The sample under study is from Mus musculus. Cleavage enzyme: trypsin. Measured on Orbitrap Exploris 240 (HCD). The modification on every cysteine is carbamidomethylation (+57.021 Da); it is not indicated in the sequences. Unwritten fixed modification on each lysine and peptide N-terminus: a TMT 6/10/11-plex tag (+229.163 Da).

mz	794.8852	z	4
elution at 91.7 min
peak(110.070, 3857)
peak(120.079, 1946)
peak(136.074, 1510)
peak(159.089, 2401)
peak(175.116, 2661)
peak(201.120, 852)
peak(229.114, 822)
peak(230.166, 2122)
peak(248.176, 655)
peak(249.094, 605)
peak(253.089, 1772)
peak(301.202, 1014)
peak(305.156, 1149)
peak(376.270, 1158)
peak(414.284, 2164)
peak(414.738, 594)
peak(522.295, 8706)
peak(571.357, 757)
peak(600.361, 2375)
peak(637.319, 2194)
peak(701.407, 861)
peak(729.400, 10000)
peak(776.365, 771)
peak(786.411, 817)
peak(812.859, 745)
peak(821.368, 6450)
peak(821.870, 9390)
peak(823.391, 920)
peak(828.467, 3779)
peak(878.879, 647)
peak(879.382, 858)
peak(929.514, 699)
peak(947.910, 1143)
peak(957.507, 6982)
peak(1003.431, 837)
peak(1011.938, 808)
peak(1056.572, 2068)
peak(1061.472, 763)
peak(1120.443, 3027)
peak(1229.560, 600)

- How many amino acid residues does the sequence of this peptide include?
  A total of 25 residues.

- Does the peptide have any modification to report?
  Yes, the peptide carries deamidation on N21.

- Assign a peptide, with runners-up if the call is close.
  ALWEVEVVQHDPCRGGAGYWN[Deamidated]SLFR (very high, 99%)

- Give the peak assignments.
  729.400 -> b4, 821.870 -> y14^2+ 13C, 522.295 -> y4, 957.507 -> b6, 821.368 -> y14^2+, 110.070 -> imm. H, 828.467 -> b5, 175.116 -> y1, 159.089 -> imm. W, 600.361 -> b3, 637.319 -> y5, 414.284 -> b2, 230.166 -> intact tag, 1056.572 -> b7, 120.079 -> imm. F, 253.089 -> int. HD, 136.074 -> imm. Y, 305.156 -> y2-NH3, 301.202 -> b1, 823.391 -> y6, 701.407 -> a4, 879.382 -> y15^2+ 13C, 201.120 -> int. SL, 229.114 -> int. EV, 812.859 -> y14-NH3^2+, 929.514 -> a6, 878.879 -> y15^2+

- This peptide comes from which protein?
  Inositol 1,4,5-trisphosphate-gated calcium channel ITPR1 (Itpr1, P11881), residues 280 to 304.

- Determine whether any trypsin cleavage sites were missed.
  Missed after R14; count 1.

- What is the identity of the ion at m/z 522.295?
  m/z 522.295 is labelled y4, which refers to the last 4 residues (SLFR), charge 1+.

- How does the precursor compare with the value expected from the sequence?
  Calculated m/z 794.8948 implies an error of -12.1 ppm.